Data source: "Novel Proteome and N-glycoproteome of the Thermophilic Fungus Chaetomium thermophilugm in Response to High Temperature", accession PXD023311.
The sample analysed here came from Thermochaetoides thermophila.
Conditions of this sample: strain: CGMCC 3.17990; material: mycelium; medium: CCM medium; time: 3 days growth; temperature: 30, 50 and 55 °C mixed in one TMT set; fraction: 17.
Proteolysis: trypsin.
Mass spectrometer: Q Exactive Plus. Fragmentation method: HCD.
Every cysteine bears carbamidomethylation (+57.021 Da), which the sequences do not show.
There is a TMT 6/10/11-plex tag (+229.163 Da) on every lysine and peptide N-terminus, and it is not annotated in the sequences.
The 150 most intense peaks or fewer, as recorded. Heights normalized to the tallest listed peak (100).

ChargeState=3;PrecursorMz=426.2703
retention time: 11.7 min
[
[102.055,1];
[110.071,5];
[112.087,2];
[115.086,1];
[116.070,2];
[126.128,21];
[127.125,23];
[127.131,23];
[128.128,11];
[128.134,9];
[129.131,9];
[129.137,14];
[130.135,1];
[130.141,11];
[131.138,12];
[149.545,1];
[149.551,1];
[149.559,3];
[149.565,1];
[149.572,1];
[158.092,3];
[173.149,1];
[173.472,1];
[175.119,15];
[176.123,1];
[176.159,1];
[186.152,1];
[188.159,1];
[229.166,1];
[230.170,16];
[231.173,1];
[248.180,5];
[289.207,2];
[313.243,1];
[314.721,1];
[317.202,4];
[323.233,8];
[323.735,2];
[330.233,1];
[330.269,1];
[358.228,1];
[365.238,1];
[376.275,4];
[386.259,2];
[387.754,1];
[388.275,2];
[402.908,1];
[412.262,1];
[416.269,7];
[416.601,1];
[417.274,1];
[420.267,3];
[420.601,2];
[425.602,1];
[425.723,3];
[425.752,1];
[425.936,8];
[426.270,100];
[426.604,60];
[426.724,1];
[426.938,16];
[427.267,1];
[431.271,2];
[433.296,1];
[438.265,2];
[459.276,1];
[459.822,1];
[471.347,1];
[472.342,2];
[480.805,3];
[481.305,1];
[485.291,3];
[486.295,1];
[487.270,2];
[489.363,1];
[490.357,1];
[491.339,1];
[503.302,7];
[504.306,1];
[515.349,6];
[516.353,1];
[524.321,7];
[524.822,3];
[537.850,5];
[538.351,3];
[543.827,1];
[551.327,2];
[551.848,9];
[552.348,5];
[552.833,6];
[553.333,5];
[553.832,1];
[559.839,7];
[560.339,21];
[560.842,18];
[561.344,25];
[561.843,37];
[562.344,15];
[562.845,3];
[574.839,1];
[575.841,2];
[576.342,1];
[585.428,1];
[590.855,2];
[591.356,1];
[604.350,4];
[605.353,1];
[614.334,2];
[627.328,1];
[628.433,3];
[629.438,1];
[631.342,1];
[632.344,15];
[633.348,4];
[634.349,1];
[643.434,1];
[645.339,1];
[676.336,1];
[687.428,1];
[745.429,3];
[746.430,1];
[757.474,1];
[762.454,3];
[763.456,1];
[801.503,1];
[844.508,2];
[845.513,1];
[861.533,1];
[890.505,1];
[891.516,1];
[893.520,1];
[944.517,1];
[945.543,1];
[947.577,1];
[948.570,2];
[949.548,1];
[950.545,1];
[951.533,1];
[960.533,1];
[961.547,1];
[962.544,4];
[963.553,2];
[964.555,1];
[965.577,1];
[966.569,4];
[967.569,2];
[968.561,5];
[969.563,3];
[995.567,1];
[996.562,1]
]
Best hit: SVSELKR
Est. probability: 99%
Other possibilities: n/a
Formula: C50[13C]8H103N13[15N]2O16
Calculated mass: 1275.7916 Da
Bonds covered: 6 of 6
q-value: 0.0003
From protein: Phospho-2-dehydro-3-deoxyheptonate aldolase (CTHT_0058840, G0SCY7)
Residues: 42-48
Neutral mass: 1275.789 Da
What each peak is: 426.270: precursor³⁺ | 426.604: precursor³⁺ M+1 | 127.131: tag reporter | 127.125: tag reporter | 126.128: tag reporter | 230.170: tag ion | 426.938: precursor³⁺ M+2 | 632.344: b4 | 175.119: y1 | 129.137: tag reporter | 131.138: tag reporter | 130.141: tag reporter | 128.128: tag reporter | 129.131: tag reporter | 551.848: b6²⁺ | 128.134: tag reporter | 323.233: y3²⁺ | 416.269: b2 | 503.302: b3 | 515.349: y2-NH3 | 552.348: b6²⁺ M+1 | 633.348: b4 M+1 | 317.202: b1 | 604.350: a4 | 420.267: precursor-H2O³⁺ | 628.433: y3-NH3 | 485.291: b3-H2O | 745.429: b5 | 480.805: y6²⁺ | 158.092: y1-NH3 | 112.087: imm. R-NH3 | 323.735: y3²⁺ M+1 | 431.271: y5²⁺ | 844.508: y5-NH3 | 614.334: b4-H2O | 388.275: a2 | 420.601: precursor-H2O³⁺ M+1 | 289.207: a1 | 504.306: b3 M+1 | 231.173: tag ion M+1 | 130.135: tag reporter | 102.055: imm. E | 516.353: y2-NH3 M+1 | 605.353: a4 M+1 | 417.274: b2 M+1 | 746.430: b5 M+1 | 861.533: y5 | 481.305: y6²⁺ M+1 | 176.123: y1 M+1 | 757.474: y4-NH3 | 845.513: y5-NH3 M+1 | 486.295: b3-H2O M+1 | 634.349: b4 M+2 | 629.438: y3-NH3 M+1 | 314.721: y3-NH3²⁺ | 387.754: y4²⁺